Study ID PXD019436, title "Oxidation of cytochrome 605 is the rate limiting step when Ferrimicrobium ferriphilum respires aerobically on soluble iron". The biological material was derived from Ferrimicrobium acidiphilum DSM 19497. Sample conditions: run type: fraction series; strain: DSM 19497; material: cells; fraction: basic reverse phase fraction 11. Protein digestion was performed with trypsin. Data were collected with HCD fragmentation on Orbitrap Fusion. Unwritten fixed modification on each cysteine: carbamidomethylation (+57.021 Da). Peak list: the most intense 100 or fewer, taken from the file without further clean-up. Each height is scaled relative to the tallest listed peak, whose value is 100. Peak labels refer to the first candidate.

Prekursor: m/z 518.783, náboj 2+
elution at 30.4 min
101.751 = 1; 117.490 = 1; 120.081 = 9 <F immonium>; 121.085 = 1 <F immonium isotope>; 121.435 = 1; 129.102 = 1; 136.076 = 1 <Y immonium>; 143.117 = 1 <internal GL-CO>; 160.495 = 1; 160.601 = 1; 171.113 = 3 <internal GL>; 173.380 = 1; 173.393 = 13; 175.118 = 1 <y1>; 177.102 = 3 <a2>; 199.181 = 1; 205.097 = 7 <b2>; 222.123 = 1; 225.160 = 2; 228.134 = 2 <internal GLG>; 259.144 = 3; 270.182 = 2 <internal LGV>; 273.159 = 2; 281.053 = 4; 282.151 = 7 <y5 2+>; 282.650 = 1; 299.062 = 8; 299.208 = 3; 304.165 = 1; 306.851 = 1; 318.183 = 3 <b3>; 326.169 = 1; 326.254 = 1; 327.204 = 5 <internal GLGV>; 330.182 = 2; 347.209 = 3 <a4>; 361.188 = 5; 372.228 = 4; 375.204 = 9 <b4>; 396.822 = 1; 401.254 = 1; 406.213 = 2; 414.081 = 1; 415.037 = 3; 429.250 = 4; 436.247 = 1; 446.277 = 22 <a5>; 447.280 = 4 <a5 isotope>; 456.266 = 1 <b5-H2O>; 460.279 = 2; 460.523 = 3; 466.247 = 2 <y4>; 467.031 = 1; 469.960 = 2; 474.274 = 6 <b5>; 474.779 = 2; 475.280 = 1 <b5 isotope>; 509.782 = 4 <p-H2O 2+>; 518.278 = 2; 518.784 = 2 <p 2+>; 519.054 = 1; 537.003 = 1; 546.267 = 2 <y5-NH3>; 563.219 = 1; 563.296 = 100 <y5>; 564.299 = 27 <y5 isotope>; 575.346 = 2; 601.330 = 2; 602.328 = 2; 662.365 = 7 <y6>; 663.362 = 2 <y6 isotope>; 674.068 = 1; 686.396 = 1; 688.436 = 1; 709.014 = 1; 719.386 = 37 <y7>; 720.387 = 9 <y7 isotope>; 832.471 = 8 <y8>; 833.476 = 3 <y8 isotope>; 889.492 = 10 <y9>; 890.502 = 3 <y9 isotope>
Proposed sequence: FGLGVPAGYR
Probability correct: 99%
Next best: n/a
Modifications: none
Chemical formula: C49H73N13O12
Matched intensity: 75%
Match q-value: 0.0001
Protein match: Phosphoglycerate kinase (pgk, A0A0D8FUS2)
Protein's organism: Ferrimicrobium acidiphilum
Residues whose order the peaks leave open: A7-Y9